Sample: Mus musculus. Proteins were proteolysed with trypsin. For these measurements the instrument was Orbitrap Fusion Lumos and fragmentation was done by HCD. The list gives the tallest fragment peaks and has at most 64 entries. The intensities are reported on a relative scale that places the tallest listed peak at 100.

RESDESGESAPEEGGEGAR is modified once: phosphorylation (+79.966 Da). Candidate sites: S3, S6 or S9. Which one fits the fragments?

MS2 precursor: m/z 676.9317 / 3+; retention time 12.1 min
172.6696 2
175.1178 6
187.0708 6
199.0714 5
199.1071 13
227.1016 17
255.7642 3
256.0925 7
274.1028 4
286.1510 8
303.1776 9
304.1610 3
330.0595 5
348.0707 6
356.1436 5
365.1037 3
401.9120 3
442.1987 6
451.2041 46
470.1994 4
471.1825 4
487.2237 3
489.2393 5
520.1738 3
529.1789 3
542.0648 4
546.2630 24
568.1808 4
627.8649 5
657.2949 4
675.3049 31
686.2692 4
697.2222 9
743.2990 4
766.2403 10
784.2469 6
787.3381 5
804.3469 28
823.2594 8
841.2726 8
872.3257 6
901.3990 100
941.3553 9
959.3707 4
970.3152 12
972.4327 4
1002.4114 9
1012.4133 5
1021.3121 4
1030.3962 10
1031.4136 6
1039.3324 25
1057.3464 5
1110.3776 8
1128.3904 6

Modification at S3 explains b4 at 568.1808 and b5 at 697.2222; modification at S6 does not. Take b5 at 697.2222, b7 at 841.2726 and b8 at 970.3152: this evidence fits S3 and not S9. Site = S3; peptide = RES[Phospho]DESGESAPEEGGEGAR.

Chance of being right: 99%
Peak annotations: y1 at 175.12 | y3 at 303.18 | y5 at 489.24 | y6 at 546.26 | y7 at 675.30 | y8 at 804.35 | y9 at 901.40 | y9^2+ at 451.20 | y10 at 972.43 | y17^2+ at 872.33 | b2 at 286.15 | b4 at 568.18 | b5 at 697.22 | b6 at 784.25 | b7 at 841.27 | b8 at 970.32 | b9 at 1057.35 | b9^2+ at 529.18 | b10 at 1128.39 | y7-18 at 657.29 | y9-18^2+ at 442.20 | b4-98 at 470.20 | b6-98 at 686.27 | b6-18 at 766.24 | b7-98 at 743.30 | b7-18 at 823.26 | b9-98 at 959.37 | b9-18 at 1039.33 | b9-18^2+ at 520.17 | b10-98 at 1030.40 | b10-18 at 1110.38 | internal GE at 187.07 | internal PE-28 at 199.11 | internal PE at 227.10 | internal ESG-18 at 256.09 | internal ESG at 274.10 | internal PEE at 356.14